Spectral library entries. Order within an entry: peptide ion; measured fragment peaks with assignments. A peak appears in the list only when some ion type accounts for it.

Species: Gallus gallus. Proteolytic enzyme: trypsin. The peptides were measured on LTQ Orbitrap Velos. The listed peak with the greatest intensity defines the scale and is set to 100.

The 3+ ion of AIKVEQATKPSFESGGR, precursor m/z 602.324
- 101.071:15.03% Imm-Q
- 102.055:10.87% Imm-E
- 120.081:10.93% Imm-F
- 157.134:33.14% a2+
- 158.092:6.40% y1-NH3+
- 175.119:18.67% y1+
- 185.128:17.61% b2+
- 376.194:5.87% y4+
- 412.292:8.34% b4+
- 652.300:8.88% y6+
- 739.332:6.76% y7+
- 818.386:8.64% y8-H2O+
- 836.389:100.00% y8+
- 1136.563:7.99% y11+
- 1264.619:6.54% y12+
- 1375.657:9.45% y13-H2O+
- 1393.674:46.49% y13+
- 1492.733:59.33% y14+
- 1603.780:65.60% y15-NH3+
- 1620.831:98.12% y15+
Confidence: confident